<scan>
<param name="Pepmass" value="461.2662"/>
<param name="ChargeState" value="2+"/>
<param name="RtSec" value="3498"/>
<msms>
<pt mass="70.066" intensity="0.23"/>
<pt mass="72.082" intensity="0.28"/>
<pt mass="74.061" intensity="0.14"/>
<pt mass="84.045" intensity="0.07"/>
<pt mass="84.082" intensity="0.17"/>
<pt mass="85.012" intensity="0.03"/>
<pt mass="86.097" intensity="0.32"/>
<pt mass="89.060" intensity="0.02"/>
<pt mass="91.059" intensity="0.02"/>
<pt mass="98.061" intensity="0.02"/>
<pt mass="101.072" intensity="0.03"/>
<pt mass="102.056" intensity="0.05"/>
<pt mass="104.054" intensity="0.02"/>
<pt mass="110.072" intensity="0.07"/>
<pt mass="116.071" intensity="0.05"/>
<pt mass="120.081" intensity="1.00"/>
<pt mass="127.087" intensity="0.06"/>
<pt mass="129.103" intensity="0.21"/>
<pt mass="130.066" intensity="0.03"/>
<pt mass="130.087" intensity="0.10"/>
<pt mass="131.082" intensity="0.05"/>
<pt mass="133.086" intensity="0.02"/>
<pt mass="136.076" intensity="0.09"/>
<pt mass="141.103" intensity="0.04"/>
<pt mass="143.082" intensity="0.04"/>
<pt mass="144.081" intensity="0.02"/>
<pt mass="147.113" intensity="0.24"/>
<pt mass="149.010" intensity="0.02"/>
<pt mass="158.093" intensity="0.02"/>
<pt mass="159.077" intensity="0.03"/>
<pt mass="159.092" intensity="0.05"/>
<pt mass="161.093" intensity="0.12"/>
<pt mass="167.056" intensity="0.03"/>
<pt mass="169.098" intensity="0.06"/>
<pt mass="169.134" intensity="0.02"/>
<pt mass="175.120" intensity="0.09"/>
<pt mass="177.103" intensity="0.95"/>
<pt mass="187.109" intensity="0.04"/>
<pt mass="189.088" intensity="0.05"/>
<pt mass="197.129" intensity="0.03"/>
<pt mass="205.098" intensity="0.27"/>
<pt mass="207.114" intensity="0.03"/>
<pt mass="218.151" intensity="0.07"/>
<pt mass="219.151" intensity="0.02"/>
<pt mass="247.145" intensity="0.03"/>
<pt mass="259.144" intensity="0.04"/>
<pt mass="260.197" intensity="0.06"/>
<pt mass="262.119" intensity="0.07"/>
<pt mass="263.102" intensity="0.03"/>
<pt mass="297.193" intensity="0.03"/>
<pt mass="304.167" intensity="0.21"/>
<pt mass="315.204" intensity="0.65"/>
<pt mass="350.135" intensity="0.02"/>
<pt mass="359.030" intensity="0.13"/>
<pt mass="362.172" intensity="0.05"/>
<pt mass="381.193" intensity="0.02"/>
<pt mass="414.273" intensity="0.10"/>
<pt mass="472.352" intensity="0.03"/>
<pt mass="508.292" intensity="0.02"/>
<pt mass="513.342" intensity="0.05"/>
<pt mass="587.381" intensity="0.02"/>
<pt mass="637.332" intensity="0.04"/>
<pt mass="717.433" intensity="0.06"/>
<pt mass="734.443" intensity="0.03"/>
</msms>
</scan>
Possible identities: {"GFGFVVPAK": "99%"}
Elemental formula: C46H68N10O10; Calculated mass: 920.5120 Da; Precursor error: +6.4 ppm; Cleavages seen: 7 of 8; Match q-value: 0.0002; Observed mass: 920.518 Da
Peak identities: y1 = 147.113 | y2 = 218.151 | y3 = 315.204 | y4 = 414.273 | y5 = 513.342 | y7 = 717.433 | b2 = 205.098 | b3 = 262.119 | y1-18 = 129.103 | y1-17 = 130.087 | y3-18 = 297.193 | a2 = 177.103 | PA-28 internal = 141.103 | PA internal = 169.098 | VP-28 internal = 169.134 | VP internal = 197.129 | FV-28 internal = 219.151 | FV internal = 247.145 | GFV internal = 304.167 | immonium P = 70.066 | immonium V = 72.082 | immonium K-17 = 84.082 | immonium F = 120.081

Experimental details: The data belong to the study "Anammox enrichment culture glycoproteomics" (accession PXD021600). The study's record names Candidatus Kuenenia stuttgartensis and Candidatus Brocadia sapporoensis. The sample: material: enrichment culture biomass. Protease used: trypsin. Spectra from Q Exactive, fragmentation method HCD.